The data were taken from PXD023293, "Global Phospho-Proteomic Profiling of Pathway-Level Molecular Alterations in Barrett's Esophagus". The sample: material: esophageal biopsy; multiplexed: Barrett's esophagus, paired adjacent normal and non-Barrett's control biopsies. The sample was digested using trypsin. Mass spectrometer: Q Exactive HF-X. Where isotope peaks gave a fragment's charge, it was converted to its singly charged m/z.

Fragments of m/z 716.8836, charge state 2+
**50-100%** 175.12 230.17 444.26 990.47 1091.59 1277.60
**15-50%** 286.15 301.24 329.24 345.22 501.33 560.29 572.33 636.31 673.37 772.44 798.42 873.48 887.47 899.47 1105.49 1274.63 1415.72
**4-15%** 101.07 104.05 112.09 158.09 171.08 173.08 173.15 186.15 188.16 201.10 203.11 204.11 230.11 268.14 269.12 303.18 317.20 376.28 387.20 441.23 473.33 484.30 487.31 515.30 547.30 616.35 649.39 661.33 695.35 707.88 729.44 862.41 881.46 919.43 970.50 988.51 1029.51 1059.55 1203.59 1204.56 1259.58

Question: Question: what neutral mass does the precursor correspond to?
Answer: Neutral mass: 1431.753 Da; formula: (m/z − 1.00728) × 2.

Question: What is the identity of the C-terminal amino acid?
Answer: Arginine, written R.

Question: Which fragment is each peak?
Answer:
- y1, 175.12
- y2, 303.18
- y6, 661.33
- y8, 873.48
- b1, 317.20
- b3, 560.29
- b4, 673.37
- b5, 772.44
- b6, 887.47
- b7, 988.51
- b8, 1059.55
- y1-NH3, 158.09
- y2-NH3, 286.15
- b7-H2O, 970.50
- precursor-H2O(2+), 707.88
- imm(Q), 101.07
- imm(R-NH3), 112.09
- cleaved tag, 230.17

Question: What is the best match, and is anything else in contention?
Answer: [TMT6plex]-SQDLVDTAAQR (99%)

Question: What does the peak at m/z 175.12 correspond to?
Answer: m/z 175.12: y1, the last residue (R), charge 1+.

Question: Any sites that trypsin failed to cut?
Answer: None were missed.